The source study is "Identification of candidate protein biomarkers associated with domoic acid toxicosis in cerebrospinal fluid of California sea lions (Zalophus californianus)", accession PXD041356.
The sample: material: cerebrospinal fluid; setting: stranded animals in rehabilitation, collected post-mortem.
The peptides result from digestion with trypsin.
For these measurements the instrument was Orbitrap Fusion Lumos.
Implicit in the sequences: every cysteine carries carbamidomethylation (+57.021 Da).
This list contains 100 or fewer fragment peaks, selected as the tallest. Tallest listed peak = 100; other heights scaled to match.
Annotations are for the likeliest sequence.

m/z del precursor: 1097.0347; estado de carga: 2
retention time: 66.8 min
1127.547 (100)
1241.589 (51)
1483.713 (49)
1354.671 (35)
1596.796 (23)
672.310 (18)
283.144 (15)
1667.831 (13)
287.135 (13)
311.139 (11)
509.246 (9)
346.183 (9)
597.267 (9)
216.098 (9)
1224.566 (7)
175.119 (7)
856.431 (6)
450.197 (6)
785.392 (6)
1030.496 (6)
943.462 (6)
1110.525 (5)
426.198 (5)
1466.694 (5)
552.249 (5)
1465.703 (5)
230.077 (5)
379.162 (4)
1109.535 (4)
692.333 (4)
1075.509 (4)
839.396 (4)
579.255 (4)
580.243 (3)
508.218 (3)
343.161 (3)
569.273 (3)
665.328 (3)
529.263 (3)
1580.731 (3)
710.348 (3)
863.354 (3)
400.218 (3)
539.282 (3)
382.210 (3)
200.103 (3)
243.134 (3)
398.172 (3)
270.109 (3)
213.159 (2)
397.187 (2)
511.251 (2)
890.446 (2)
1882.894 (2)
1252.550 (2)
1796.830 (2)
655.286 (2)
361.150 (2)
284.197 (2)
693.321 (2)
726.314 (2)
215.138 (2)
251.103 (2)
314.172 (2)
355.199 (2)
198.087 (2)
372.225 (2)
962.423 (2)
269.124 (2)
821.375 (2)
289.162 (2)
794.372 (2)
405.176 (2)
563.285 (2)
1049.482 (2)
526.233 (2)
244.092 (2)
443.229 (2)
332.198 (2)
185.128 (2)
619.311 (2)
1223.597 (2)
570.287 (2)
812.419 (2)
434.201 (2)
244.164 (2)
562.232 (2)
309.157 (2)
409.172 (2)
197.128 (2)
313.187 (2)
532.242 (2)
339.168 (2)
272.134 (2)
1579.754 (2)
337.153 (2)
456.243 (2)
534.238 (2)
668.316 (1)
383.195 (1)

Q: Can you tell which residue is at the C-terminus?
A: Arginine, written R.

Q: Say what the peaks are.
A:
ion	m/z
y1	175.119
int AI	185.128
int SQ-18	198.087
int QA	200.103
int IE-28	215.138
int SQ	216.098
int IE	243.134
int YS	251.103
int SQA-18	269.124
y2-17	272.134
a2	283.144
int SQA	287.135
y2	289.162
b2	311.139
int QAI	313.187
int AIE	314.172
int PSSA	343.161
y3	346.183
int YSQ-18	361.150
int YSQ	379.162
b3	398.172
int SQAI	400.218
int YSQA	450.197
int PSSAI	456.243
b4-18	508.218
y4	509.246
int AIYY	511.251
b4	526.233
a5	569.273
b5-18	579.255
b5-17	580.243
b5	597.267
int PSSAIY	619.311
y5-17	655.286
y5	672.310
b6-18	692.333
b6-17	693.321
b6	710.348
y6	785.392
b7-18	821.375
b7	839.396
y7	856.431
y8	943.462
y9	1030.496
b9-17	1049.482
y10-18	1109.535
y10-17	1110.525
y10	1127.547
y11-17	1224.566
y11	1241.589
y12	1354.671
y13-18	1465.703
y13-17	1466.694
y13	1483.713
y14	1596.796
y15	1667.831

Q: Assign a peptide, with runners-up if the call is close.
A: FYSQAIELNPSSAIYYGNR (firm)

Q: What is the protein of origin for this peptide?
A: Serine/threonine-protein phosphatase (PPP5C, A0A6J2F2A9), residues 50 to 68.

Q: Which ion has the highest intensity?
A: What appears at m/z 1127.547 is y10, namely the last 10 residues (PSSAIYYGNR), charge 1+.